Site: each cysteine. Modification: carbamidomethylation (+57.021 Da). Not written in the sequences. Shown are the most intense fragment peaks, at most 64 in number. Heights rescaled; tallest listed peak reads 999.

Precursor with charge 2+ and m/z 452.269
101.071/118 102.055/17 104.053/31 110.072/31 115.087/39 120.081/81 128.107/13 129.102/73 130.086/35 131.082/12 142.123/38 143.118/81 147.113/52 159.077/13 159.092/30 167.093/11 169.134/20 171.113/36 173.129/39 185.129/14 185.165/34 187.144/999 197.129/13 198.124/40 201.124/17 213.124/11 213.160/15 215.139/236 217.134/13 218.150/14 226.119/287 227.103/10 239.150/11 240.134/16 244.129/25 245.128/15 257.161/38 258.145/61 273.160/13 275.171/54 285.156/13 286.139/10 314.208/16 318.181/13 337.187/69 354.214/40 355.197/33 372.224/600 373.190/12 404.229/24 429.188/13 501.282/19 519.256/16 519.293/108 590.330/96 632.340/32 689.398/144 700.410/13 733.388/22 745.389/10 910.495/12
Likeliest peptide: TLVAFPQK - 99%
Mods: none
Formula: C43H70N10O11
Share of listed intensity explained: 84%
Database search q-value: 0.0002
Species: Mus musculus
Interpreted peaks: 101.071 imm(Q), 120.081 imm(F), 129.102 y1-H2O, 130.086 y1-NH3, 143.118 internal VA-CO, 147.113 y1, 171.113 internal VA, 185.165 internal LV-CO, 187.144 a2, 197.129 b2-H2O, 198.124 internal PQ-CO, 213.160 internal LV, 215.139 b2, 217.134 internal FP-CO, 226.119 internal PQ, 245.128 internal FP, 257.161 y2-H2O, 258.145 y2-NH3, 275.171 y2, 314.208 b3, 318.181 internal VAF, 354.214 y3-H2O, 355.197 y3-NH3, 372.224 y3, 373.190 internal FPQ, 501.282 y4-H2O, 519.293 y4, 590.330 y5, 689.398 y6

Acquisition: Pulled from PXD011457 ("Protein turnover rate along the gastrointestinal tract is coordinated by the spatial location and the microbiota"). In terms of species, the sample is from Mus musculus. The sample: fraction: SAX fraction pH 11. Enzyme: trypsin. The fragmentation method was HCD.